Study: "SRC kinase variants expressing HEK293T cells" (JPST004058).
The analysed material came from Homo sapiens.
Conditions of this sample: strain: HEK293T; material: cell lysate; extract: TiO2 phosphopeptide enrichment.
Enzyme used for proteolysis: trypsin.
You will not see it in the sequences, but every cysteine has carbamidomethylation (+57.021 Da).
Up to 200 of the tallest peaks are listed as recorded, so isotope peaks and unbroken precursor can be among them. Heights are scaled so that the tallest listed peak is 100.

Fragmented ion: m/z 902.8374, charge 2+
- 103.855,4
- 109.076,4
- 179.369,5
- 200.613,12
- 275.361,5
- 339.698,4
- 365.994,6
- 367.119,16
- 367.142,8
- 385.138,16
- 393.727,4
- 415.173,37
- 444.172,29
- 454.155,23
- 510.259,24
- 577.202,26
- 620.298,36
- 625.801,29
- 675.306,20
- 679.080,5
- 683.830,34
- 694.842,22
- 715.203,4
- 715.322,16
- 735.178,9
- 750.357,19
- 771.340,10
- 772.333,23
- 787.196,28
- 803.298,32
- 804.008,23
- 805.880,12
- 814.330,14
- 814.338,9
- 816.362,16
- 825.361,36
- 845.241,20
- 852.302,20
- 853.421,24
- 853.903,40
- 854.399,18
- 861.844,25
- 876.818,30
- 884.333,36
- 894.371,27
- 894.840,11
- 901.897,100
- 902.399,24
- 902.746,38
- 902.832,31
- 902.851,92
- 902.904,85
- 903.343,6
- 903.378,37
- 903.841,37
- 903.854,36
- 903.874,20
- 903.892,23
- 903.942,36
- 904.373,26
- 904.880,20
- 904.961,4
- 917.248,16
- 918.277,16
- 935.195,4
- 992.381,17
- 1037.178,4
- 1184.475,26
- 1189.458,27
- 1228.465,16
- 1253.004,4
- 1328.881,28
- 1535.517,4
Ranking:
  EADSSSDY(ph)VNM(ox)DFTK, probability 0.60
What each peak is: 510.259 [y4], 771.340 [y6], 1228.465 [y9], 577.202 [b6], 385.138 [b4-H2O], 917.248 [b8-H2O], 902.832 [precursor(2+)]